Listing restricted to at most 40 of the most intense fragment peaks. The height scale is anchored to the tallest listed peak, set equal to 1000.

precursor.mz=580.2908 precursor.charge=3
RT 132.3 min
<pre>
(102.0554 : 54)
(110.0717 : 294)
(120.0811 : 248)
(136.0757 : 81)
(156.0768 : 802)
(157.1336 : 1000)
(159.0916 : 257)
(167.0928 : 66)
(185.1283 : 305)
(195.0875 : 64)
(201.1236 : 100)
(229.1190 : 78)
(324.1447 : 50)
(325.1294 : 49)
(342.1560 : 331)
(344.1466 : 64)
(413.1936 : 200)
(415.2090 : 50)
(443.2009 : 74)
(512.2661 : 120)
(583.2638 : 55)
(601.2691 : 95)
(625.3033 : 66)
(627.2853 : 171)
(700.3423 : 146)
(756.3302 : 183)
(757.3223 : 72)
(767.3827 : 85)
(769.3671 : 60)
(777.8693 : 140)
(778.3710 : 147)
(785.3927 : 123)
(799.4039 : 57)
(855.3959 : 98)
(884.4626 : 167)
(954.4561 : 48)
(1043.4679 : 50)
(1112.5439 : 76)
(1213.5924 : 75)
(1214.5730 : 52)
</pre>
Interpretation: AIFTGHSAVVEDVAWH - 0.99
Modifications: none
Elemental formula: C80H115N21O23
Calculated mass: 1737.8475 Da
Mass error: +1.8 ppm
Explained intensity: 86%
Bonds covered: 11 of 15
Protein's organism: Homo sapiens
Neutral mass: 1737.851 Da
Order taken from the database: A1-I2, F3-G5, S7-A8
Annotation:
<pre>
(102.0554 : 54) Imm-E
(110.0717 : 294) Imm-H
(120.0811 : 248) Imm-F
(136.0757 : 81) unassigned
(156.0768 : 802) y1
(157.1336 : 1000) a2
(159.0916 : 257) Imm-W
(167.0928 : 66) GH-CO internal
(185.1283 : 305) b2
(195.0875 : 64) GH internal
(201.1236 : 100) VE-CO internal
(229.1190 : 78) VE internal
(324.1447 : 50) y2-H2O
(325.1294 : 49) unassigned
(342.1560 : 331) y2
(344.1466 : 64) VED internal
(413.1936 : 200) y3
(415.2090 : 50) unassigned
(443.2009 : 74) FTGH internal
(512.2661 : 120) y4
(583.2638 : 55) unassigned
(601.2691 : 95) unassigned
(625.3033 : 66) y11++
(627.2853 : 171) y5
(700.3423 : 146) unassigned
(756.3302 : 183) y6
(757.3223 : 72) unassigned
(767.3827 : 85) b8-H2O
(769.3671 : 60) unassigned
(777.8693 : 140) y14++
(778.3710 : 147) y14++ iso1
(785.3927 : 123) b8
(799.4039 : 57) unassigned
(855.3959 : 98) y7
(884.4626 : 167) b9
(954.4561 : 48) unassigned
(1043.4679 : 50) unassigned
(1112.5439 : 76) y10
(1213.5924 : 75) unassigned
(1214.5730 : 52) unassigned
</pre>

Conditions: In terms of species, the sample is from Homo sapiens. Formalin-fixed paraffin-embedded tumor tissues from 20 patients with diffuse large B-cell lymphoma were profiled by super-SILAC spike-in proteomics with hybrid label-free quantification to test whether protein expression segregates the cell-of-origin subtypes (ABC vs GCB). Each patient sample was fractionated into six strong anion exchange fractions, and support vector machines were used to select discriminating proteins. Conditions of this sample: material: formalin-fixed paraffin-embedded tumor tissue; clinical group: diffuse large B-cell lymphoma; mixed: patient tumor and super-SILAC cell line standard; extract: tryptic peptides, strong anion exchange fractionation. The experiment used HCD for fragmentation.